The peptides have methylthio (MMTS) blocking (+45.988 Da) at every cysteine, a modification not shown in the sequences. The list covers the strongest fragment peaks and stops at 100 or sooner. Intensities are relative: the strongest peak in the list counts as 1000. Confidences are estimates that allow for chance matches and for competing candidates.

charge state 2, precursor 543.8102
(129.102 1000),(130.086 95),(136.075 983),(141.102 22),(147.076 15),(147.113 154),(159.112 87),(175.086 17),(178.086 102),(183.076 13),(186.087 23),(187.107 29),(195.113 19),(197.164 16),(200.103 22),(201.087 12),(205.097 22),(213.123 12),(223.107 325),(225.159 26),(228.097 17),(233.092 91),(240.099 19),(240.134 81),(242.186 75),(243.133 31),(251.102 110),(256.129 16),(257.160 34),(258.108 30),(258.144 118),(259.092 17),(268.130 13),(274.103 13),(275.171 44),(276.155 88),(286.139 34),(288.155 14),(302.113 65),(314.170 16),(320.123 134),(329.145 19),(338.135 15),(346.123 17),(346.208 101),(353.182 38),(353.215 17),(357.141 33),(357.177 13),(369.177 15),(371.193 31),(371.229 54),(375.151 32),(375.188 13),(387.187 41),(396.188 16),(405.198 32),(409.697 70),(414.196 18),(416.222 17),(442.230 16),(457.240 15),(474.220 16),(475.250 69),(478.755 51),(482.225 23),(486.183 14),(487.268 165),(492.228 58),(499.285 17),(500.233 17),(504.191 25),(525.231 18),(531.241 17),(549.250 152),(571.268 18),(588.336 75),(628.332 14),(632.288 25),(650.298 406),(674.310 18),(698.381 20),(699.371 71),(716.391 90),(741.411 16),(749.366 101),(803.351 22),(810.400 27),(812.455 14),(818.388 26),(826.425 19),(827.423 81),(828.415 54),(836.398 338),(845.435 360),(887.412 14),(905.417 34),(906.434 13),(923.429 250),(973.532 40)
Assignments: y1 147.113 | y2 275.171 | y3 346.208 | y4 475.250 | y5 588.336 | y6 716.391 | y7 845.435 | y8 973.532 | y8^2 487.268 | b2 242.186 | b3 371.229 | b4 499.285 | b6 741.411 | b7 812.455 | y1-18 129.102 | y1-17 130.086 | y2-18 257.160 | y2-17 258.144 | y4-18 457.240 | y6-18 698.381 | y6-17 699.371 | y7-18 827.423 | y7-17 828.415 | y8-17^2 478.755 | b2-17 225.159 | b3-18 353.215 | LEA internal 314.170 | EAQ internal 329.145 | EQL-18 internal 353.182 | EQL internal 371.193 | QLEA internal 442.230 | EQLE internal 500.233
Peptide: LKEQLEAQK [near certain, 99%]
Modifications: none; Elemental formula: C47H83N13O16; Error: -2.0 ppm; Share of listed intensity explained: 40%; Backbone bonds with an ion: 8 of 8; Observed mass: 1085.606 Da; Residues the ladder does not order: none
Likely also present: YSSVTGSEEK [z=2] - b2 251.102 | y2 276.155 | b3 338.135 | y3 405.198 | y4 492.228 | y5 549.250 | y6 650.298 | y7 749.366 | y8 836.398 | y9 923.429

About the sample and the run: Biological source: Marchantia polymorpha. Proteins were proteolysed with trypsin. MS/MS on Orbitrap Exploris 480, fragmentation by HCD.